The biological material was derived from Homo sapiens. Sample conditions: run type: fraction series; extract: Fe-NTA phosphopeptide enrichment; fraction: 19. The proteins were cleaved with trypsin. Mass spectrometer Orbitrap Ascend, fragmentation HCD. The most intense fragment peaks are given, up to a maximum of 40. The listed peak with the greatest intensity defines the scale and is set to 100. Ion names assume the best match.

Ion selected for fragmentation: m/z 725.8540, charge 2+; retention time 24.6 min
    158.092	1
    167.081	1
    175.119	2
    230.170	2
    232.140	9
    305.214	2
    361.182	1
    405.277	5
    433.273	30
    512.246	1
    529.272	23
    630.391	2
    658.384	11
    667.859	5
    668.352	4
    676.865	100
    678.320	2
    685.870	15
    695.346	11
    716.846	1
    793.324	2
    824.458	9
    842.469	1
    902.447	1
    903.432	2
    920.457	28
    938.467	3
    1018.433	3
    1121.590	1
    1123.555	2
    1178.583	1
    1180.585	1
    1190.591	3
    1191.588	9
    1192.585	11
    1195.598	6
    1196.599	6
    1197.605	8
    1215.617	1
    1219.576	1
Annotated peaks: 158.09 [y1-NH3]; 175.12 [y1]; 232.14 [y2]; 305.21 [cleaved tag]; 361.18 [y3]; 405.28 [a1]; 433.27 [b1]; 512.25 [y5-NH3]; 529.27 [y5]; 630.39 [a3]; 658.38 [b3]; 676.87 [precursor-H3PO4(2+)]; 695.35 [y7-H3PO4]; 716.85 [precursor-H2O(2+)]; 793.32 [y7]; 824.46 [b5-H3PO4]; 920.46 [y9-H3PO4]; 1018.43 [y9]; 1121.59 [b8-H3PO4]; 1219.58 [b8]
Likeliest peptide: (tmtpro)-QPQPS(ph)PAEGR [0.99]
Mods: a TMTpro tag on the N-terminus and phosphorylation on S5
Chemical formula: C52[13C]7H97N16[15N]2O22P
Theoretical neutral mass: 1449.6938 Da
Cleavages seen: 6 of 9
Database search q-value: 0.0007